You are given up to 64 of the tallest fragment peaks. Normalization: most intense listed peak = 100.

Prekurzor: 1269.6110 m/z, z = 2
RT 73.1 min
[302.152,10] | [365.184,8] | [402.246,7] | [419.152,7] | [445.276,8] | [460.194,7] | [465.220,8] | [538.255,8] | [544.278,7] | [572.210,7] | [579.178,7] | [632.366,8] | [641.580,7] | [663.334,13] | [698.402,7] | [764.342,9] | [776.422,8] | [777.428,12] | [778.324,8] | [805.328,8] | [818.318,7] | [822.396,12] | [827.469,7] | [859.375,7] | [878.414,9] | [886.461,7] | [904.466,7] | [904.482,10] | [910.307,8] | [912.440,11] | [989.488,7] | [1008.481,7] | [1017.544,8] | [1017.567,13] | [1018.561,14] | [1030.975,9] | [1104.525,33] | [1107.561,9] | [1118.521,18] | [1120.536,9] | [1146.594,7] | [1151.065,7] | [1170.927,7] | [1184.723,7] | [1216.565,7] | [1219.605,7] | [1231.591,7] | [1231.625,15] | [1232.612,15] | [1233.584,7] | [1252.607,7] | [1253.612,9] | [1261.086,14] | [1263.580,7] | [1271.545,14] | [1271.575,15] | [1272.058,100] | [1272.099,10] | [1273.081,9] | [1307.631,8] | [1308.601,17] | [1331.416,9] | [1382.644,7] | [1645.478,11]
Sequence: QQNFC[Carbamidomethyl]VVELLPSDPEYNTVASK
Estimated confidence: 60%
Neutral mass: 2537.207 Da
Matched peaks:
- 1008.481: y9+
- 1307.631: y12+
- 1118.521: b9+
- 1231.625: b10+
- 859.375: b7-NH3+
- 1261.086: precursor-NH3++

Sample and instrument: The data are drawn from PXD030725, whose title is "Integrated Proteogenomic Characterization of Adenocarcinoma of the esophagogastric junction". The sample was taken from Homo sapiens. The sample: material: esophagogastric junction tissue. The peptides result from digestion with trypsin. The mass spectrometer used for acquisition was autoflex.